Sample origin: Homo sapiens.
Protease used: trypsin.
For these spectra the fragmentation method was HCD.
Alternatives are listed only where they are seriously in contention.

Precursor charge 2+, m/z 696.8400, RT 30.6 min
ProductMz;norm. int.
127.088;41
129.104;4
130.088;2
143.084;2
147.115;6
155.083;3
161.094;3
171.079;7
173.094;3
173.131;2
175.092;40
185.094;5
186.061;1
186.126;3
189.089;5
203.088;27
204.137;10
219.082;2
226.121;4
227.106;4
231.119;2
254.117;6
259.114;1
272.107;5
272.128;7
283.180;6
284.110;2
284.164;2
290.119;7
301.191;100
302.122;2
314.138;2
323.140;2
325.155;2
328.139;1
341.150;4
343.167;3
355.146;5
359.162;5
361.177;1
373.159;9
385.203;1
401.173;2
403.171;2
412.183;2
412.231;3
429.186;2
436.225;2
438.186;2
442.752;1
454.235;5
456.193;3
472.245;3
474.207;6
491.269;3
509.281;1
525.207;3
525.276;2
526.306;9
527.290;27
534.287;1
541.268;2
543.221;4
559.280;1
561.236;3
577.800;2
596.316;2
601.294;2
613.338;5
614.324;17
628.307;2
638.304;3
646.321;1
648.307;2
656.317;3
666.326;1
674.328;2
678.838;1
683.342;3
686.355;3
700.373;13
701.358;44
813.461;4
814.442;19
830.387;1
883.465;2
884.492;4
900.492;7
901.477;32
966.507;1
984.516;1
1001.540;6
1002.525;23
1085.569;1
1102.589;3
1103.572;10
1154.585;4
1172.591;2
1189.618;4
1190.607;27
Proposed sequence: AMSTTSISSPQ(+0.98)PGK, 0.99
Formula: C57H97N15O23S
Mass error: +3.7 ppm
Matched intensity: 76%
Bonds covered: 11 of 13
From protein: Drebrin-like protein (DBNL, Q9UJU6)
Measured neutral mass: 1391.665 Da
Residues the ladder does not order: A1-M2, P10-Q11
Explained peaks: 127.09 int PG-CO, 129.10 y1-H2O, 130.09 y1-NH3, 147.12 y1, 155.08 int PG, 161.09 int ST-CO, 171.08 int ST-H2O, 175.09 a2, 185.09 int SP, 186.13 y2-H2O, 189.09 int ST, 203.09 b2, 204.14 y2, 219.08 int MS, 227.11 int PQ(+0.98), 254.12 int SSP-H2O, 272.11 b3-H2O, 272.13 int SSP, 283.18 y3-H2O, 284.16 y3-NH3, 290.12 b3, 301.19 y3, 314.14 int SPQ(+0.98), 373.16 b4-H2O, 401.17 int SSPQ(+0.98), 474.21 b5-H2O, 527.29 y5, 561.24 b6-H2O, 596.32 y6-H2O, 614.32 y6, 674.33 b7-H2O, 683.34 y7-H2O, 701.36 y7, 814.44 y8, 883.47 y9-H2O, 901.48 y9, 984.52 y10-H2O, 1002.53 y10, 1085.57 y11-H2O, 1103.57 y11, 1172.59 y12-H2O, 1190.61 y12